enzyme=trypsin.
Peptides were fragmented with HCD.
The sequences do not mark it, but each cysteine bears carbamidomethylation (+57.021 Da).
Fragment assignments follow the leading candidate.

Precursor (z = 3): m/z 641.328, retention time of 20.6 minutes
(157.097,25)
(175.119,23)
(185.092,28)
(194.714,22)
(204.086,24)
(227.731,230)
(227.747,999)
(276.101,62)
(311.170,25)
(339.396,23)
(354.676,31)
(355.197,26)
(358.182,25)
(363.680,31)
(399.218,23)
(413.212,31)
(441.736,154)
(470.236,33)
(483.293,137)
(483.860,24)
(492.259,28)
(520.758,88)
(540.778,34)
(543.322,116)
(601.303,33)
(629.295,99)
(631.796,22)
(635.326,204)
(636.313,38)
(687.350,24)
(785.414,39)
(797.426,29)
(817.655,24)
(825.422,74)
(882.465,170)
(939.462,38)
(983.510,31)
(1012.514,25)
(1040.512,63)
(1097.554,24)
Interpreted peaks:
y5: 483.293
y8 +SSQ: 785.414
y9 +P: 882.465
y9²⁺: 441.736
y10 +T: 983.510
y10²⁺: 492.259
y11 +N: 1097.554
b3 +NSR: 358.182
b6 +PSS: 629.295
b7²⁺ +P: 363.680
b8 +V: 825.422
b8²⁺: 413.212
b9 +N: 939.462
b9²⁺: 470.236
b10 +T: 1040.512
b10²⁺: 520.758
b7-H2O²⁺: 354.676
a6: 601.303
a8: 797.426
a10: 1012.514
prec-H2O³⁺: 635.326
internal PS-CO: 157.097
internal PS: 185.092
internal PVN: 311.170
Leading candidate: NSRPSSPVNTPSSQPPAAK
Confidence in the match: 0.90
Modifications: none; Elemental formula: C80H132N26O29; Calculated mass: 1920.9654 Da; Explained intensity: 46%; Bonds covered: 8 of 18; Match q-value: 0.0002; Neutral mass: 1920.962 Da; Order taken from the database: N1-R3, P4-S6, S12-Q14, P15-K19